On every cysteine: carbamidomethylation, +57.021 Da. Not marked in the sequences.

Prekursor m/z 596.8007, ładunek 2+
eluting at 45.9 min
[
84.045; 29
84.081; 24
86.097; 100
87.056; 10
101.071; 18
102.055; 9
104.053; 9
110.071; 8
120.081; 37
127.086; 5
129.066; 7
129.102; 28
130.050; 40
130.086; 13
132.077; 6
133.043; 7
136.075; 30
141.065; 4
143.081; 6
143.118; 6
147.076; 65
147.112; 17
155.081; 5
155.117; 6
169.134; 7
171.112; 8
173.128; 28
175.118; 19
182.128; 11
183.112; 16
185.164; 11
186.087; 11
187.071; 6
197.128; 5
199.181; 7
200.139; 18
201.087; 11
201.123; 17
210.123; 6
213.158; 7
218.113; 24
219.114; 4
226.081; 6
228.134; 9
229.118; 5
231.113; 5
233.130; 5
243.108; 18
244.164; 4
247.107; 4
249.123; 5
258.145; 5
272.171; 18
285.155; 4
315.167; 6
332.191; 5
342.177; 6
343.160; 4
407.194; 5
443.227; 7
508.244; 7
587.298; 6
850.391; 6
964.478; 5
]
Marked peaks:
m/z 147.08: y1
m/z 218.11: y2
m/z 201.12: b2
m/z 315.17: b3
m/z 443.23: b4
m/z 129.07: y1-H2O
m/z 130.05: y1-NH3
m/z 201.09: y2-NH3
m/z 183.11: b2-H2O
m/z 173.13: a2
m/z 186.09: internal GQ
m/z 200.14: internal LN-CO
m/z 228.13: internal LN
m/z 231.11: internal FT-H2O
m/z 243.11: internal NQ
m/z 249.12: internal FT
m/z 285.16: internal QVG
m/z 342.18: internal NQV
m/z 84.05: Q-NH3 immonium
m/z 86.10: L/I immonium
m/z 87.06: N immonium
m/z 101.07: Q immonium
m/z 120.08: F immonium
Match: SLNQVGQFTAQ, very high
Theoretical neutral mass: 1191.5884 Da; Share of listed intensity explained: 58%; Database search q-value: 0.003; Taxon: Phaeocystis antarctica; Observed mass: 1191.587 Da; Residues whose order the peaks leave open: S1-L2, V5-T9

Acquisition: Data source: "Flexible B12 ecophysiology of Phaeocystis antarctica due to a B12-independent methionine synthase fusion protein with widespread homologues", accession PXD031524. The sample was sourced from Phaeocystis antarctica. Proteins were subjected to digestion with trypsin. Run on Q Exactive.